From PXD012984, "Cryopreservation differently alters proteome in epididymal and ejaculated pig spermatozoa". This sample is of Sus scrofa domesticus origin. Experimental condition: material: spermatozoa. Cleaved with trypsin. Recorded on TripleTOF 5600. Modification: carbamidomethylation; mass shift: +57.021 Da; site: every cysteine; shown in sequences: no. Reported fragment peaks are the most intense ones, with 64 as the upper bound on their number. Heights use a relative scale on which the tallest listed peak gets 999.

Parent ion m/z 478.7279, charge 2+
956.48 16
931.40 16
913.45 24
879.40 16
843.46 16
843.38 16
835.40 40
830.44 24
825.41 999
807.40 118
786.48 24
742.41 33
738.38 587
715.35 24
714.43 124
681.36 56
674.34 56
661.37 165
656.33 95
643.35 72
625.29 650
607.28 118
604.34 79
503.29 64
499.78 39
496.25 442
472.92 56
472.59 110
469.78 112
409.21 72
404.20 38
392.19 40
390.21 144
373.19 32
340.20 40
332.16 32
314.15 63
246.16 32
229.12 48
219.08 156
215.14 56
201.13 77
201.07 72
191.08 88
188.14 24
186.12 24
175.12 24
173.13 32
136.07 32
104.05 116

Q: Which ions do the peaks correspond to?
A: y1+ +R = 175.12; y2+ +A = 246.16; y3+ +Y = 409.21; y4+ +S = 496.25; y5+ +E = 625.29; y6+ +L = 738.38; y7+ +S = 825.41; b2+ +MS = 219.08; b3+ +L = 332.16; y3-NH3+ = 392.19; y5-H2O+ = 607.28; y7-H2O+ = 807.40; y7-H2O++ = 404.20; b2-H2O+ = 201.07; b3-H2O+ = 314.15; a2+ = 191.08; imm M = 104.05; imm Y = 136.07

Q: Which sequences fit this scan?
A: MSLESYAR
How sure: 99%
Could also be: none close

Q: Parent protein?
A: IQ motif containing F5 (LOC100620512, A0A4X1SEM2), residues 60 to 67 (not unique: other genes encoding it, 1).

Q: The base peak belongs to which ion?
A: The ion observed at m/z 825.41 is y7+. It represents the last 7 residues (SLESYAR), charge 1+.

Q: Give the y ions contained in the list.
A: y1, y2, y3, y4, y5, y6 and y7.

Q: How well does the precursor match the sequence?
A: Calculated m/z 478.7289 implies an error of -2.2 ppm.